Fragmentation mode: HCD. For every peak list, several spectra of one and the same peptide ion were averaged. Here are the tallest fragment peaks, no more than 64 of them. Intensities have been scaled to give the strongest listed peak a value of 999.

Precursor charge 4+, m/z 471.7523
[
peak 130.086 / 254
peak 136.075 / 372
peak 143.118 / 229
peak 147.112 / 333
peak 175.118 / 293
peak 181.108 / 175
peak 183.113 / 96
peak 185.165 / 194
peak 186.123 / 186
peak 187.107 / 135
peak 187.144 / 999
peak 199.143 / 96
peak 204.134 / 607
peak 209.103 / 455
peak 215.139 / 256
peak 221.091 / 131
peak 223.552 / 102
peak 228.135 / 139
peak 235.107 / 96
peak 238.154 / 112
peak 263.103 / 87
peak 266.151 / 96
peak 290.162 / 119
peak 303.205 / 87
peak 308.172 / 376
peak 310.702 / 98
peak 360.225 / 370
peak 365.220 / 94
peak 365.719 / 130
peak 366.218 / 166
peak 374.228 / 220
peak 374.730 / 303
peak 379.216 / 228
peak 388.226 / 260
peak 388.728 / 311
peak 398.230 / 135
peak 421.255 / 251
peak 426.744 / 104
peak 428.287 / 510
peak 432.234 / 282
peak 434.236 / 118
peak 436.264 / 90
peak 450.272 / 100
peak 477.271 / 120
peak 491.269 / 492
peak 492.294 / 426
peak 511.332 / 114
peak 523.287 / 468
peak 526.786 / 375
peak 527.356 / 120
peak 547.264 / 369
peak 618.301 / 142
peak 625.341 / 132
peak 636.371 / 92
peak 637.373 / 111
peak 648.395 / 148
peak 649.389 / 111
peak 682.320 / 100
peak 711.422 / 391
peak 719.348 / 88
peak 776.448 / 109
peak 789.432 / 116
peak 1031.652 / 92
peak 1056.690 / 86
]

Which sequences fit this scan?
RLIAGHFGEALTADAWR
Conf.: 99%

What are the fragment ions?
175.118 y1; 398.230 b7++; 426.744 b8++; 432.234 y3; 491.269 b9++; 511.332 b5; 526.786 b10++; 547.264 y4; 618.301 y5; 625.341 b12-NH3++; 648.395 b6; 649.389 b6 isotope; 719.348 y6

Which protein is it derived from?
Putrescine export system ATP-binding protein SapF (sapF, P0AAH8), residues 249 to 265.

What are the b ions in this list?
b5, b6, b7, b8, b9 and b10.

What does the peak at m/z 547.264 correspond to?
The ion observed at m/z 547.264 is y4. It represents the last 4 residues (DAWR), charge 1+.

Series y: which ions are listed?
y1, y3, y4, y5 and y6.